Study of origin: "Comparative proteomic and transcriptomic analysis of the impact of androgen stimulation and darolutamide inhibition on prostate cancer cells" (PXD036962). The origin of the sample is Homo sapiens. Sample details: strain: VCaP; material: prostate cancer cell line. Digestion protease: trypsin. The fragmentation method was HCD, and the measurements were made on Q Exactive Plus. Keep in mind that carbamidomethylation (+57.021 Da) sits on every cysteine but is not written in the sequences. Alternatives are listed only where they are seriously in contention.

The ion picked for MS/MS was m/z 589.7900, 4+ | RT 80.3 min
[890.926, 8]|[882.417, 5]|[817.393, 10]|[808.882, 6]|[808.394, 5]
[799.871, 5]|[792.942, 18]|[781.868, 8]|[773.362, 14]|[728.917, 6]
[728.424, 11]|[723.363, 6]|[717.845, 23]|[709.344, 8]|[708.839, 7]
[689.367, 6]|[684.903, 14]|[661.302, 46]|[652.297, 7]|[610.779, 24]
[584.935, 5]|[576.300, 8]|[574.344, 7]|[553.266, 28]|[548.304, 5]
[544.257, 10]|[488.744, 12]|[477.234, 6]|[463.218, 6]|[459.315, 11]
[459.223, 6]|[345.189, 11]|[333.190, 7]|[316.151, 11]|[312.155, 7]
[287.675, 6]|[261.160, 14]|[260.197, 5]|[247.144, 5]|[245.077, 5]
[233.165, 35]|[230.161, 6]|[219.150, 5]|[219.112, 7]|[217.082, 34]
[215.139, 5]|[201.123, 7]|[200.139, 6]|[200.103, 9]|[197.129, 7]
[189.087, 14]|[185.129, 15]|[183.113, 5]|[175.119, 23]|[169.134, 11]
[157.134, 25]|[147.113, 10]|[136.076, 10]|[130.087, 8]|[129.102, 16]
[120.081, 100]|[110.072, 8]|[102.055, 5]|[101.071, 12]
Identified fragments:
y1 +R	175.12
y3 +KR	459.32
y3^2	230.16
y4 +D	574.34
y4^2	287.68
y5 +D	689.37
y5^2	345.19
y8^2 +ATD	488.74
y9^2 +E	553.27
y10^2 +D	610.78
y11^2 +T	661.30
y12^2 +L	717.85
y13^2 +Q	781.87
y14^2 +A	817.39
y15^2 +F	890.93
b2 +FL	261.16
b4 +SE	477.23
b5 +V	576.30
y9-H2O^2	544.26
y11-H2O^2	652.30
y12-H2O^2	708.84
y13-NH3^2	773.36
y14-H2O^2	808.39
y14-NH3^2	808.88
y15-NH3^2	882.42
b4-H2O	459.22
a2	233.17
a5	548.30
internal LS-H2O	183.11
internal SE-CO	189.09
internal LT-H2O	197.13
internal AQ	200.10
internal LS	201.12
internal LT	215.14
internal SE	217.08
internal FA	219.11
internal VF-CO	219.15
internal DE	245.08
internal VF	247.14
internal SEV	316.15
internal SEVF	463.22
immonium Q	101.07
immonium E	102.06
immonium F	120.08
y12-H2O^2 isotope	709.34
Proposed peptide: FLSEVFAQLTDEATDDDKRR, probability 99%
PTMs: none
Calculated monoisotopic mass: 2355.1343 Da
Intensity explained: 76%
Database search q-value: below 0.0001
Species: Homo sapiens